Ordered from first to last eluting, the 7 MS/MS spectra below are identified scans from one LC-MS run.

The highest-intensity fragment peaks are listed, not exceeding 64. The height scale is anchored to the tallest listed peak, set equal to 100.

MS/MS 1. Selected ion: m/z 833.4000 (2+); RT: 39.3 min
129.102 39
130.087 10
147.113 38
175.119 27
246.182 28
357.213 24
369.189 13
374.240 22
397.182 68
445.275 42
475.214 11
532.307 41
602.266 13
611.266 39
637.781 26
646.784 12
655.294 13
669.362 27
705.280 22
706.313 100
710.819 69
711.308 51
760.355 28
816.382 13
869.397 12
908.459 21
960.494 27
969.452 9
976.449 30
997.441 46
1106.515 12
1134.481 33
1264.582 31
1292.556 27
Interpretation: (pyro)-QERPPDYQHSAQVK (confident)
Bonds covered: 8 of 13
Neutral mass: 1664.785 Da
Peak identities: y1-H2O at 129.10, y1-NH3 at 130.09, y1 at 147.11, y2 at 246.18, y3-NH3 at 357.21, a3 at 369.19, y3 at 374.24, b3 at 397.18, y4 at 445.28, y5 at 532.31, b10-H2O^2 at 602.27, b10^2 at 611.27, b11-H2O^2 at 637.78, b11^2 at 646.78, y6 at 669.36, b6 at 706.31, b12^2 at 710.82, b13^2 at 760.36, y8 at 960.49, b8 at 997.44, b9 at 1134.48, b11 at 1292.56

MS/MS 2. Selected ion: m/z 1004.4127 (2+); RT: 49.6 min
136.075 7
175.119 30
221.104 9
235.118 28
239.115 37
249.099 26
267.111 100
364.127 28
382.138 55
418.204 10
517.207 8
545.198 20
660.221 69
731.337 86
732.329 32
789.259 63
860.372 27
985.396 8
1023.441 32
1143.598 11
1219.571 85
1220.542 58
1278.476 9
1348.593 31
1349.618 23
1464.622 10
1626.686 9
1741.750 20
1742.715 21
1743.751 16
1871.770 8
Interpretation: HEDYDEPVYEPSENER (confident)
Bonds covered: 10 of 15
Neutral mass: 2006.811 Da
Peak identities: Imm-Y at 136.08, y1 at 175.12, a2 at 239.12, b2-H2O at 249.10, b2 at 267.11, b3-H2O at 364.13, b3 at 382.14, y3 at 418.20, a4 at 517.21, b4 at 545.20, b5 at 660.22, y6 at 731.34, y12^2 at 732.33, b6 at 789.26, y7 at 860.37, b8 at 985.40, y8 at 1023.44, y10 at 1219.57, y11 at 1348.59, y13 at 1626.69, y14 at 1741.75

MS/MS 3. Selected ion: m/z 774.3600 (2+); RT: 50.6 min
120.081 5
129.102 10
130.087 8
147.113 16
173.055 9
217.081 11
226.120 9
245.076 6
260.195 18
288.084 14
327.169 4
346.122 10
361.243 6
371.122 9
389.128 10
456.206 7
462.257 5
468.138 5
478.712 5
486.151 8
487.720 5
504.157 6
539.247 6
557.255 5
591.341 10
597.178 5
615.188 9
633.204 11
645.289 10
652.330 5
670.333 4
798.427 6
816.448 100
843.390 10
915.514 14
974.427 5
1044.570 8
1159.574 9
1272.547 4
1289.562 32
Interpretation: DGDTDEVPQTETLK (confident)
Bonds covered: 10 of 13
Neutral mass: 1546.705 Da
Peak identities: y1-H2O at 129.10, y1-NH3 at 130.09, y1 at 147.11, b2 at 173.06, DT internal at 217.08, PQ internal at 226.12, DE internal at 245.08, y2 at 260.20, b3 at 288.08, TDE internal at 346.12, y3 at 361.24, b4-H2O at 371.12, b4 at 389.13, PQTE internal at 456.21, b5-H2O at 486.15, b5 at 504.16, PQTET internal at 557.26, y5 at 591.34, b6-H2O at 615.19, b6 at 633.20, y7-H2O at 798.43, y7 at 816.45, y8 at 915.51, y9 at 1044.57, y10 at 1159.57

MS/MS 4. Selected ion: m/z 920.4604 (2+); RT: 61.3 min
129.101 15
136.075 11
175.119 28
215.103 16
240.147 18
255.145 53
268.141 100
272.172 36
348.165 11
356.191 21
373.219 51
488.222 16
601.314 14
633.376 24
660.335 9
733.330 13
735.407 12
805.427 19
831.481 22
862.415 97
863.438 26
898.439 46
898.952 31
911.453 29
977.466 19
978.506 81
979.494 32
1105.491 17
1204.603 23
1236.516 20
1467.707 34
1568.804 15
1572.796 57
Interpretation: (pyro)-QRPASLVQDTTSAETPR (confident)
Bonds covered: 9 of 16
Neutral mass: 1838.906 Da
Peak identities: y1 at 175.12, a2 at 240.15, y2-NH3 at 255.15, b2 at 268.14, y2 at 272.17, b3-NH3 at 348.17, y3-NH3 at 356.19, y3 at 373.22, y6 at 660.34, b7 at 735.41, y8 at 862.42, prec-H2O^2 at 911.45, y9 at 977.47, b9 at 978.51, y10 at 1105.49, y11 at 1204.60, b14 at 1467.71, y15 at 1572.80

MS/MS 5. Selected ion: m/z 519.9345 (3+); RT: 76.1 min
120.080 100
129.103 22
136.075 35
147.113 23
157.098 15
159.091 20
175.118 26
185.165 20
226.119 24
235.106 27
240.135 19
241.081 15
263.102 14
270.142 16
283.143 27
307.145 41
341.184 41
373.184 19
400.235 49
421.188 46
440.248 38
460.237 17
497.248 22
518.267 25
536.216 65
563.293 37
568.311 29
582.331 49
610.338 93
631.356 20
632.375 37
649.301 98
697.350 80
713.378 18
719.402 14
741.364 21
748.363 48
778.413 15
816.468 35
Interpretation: TPAAVQELVLDNC(cam)K (confident)
Bonds covered: 11 of 13
Neutral mass: 1556.782 Da
Peak identities: y1-H2O at 129.10, y1 at 147.11, PAA internal at 240.14, b3 at 270.14, y2 at 307.15, b4 at 341.18, y3 at 421.19, b5 at 440.25, y4 at 536.22, b6 at 568.31, y5 at 649.30, b7 at 697.35, y6 at 748.36
Probable co-eluting peptide: NREPLMPSPQFIK (3+), giving b4 at 497.25, b5 at 610.34, y5 at 632.38, y7 at 816.47

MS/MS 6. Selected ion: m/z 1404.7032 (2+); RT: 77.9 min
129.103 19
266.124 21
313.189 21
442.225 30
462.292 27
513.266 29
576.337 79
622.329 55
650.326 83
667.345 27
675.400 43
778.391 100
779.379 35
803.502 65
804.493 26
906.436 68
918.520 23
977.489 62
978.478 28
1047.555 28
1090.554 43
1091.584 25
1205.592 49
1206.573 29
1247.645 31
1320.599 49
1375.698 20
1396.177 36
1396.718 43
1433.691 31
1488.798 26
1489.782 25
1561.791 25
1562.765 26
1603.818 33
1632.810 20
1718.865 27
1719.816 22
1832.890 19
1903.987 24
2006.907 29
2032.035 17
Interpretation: ALQEAHQQALDDLQAEEDKVNTLTK (confident)
Bonds covered: 19 of 24
Neutral mass: 2807.392 Da
Peak identities: y1-H2O at 129.10, HQ internal at 266.12, b3 at 313.19, b4 at 442.23, y4 at 462.29, b5 at 513.27, y5 at 576.34, a6 at 622.33, b6 at 650.33, y6 at 675.40, b7 at 778.39, y7 at 803.50, b8 at 906.44, y8 at 918.52, b9 at 977.49, y9 at 1047.56, b10 at 1090.55, b11 at 1205.59, y11 at 1247.65, b12 at 1320.60, y12 at 1375.70, prec-NH3^2 at 1396.18, b13 at 1433.69, y13 at 1488.80, b14 at 1561.79, y14 at 1603.82, b15 at 1632.81, y15 at 1718.87

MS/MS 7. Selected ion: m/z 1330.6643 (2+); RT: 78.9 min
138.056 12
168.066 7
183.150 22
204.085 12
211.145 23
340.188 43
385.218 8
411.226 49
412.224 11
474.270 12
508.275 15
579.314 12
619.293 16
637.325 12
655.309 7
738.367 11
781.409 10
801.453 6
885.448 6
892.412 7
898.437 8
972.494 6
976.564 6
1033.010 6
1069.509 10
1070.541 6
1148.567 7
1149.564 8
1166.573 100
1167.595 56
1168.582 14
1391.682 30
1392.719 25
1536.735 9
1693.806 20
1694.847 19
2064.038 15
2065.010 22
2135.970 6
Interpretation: SVPLEAPSSVGTGSPQPPSFTYAQQK (fairly confident)
Bonds covered: 10 of 25
Neutral mass: 2659.314 Da
Peak identities: PLE internal at 340.19, y3-H2O at 385.22, PLEA internal at 411.23, y4 at 474.27, b5-H2O at 508.28, b6-H2O at 579.31, y5 at 637.33, y6 at 738.37, b8 at 781.41, y7 at 885.45, y8 at 972.49, y10-H2O at 1148.57, y10-NH3 at 1149.56, y10 at 1166.57, y12 at 1391.68, y16 at 1693.81, y20 at 2064.04

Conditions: Origin (species): Rattus norvegicus. Experimental condition: material: neonatal cardiomyocyte and sympathetic neuron co-culture cells; treatment: co-culture with sympathetic stellate neurons. The digestion used trypsin. Measurements were performed with Q Exactive as the instrument.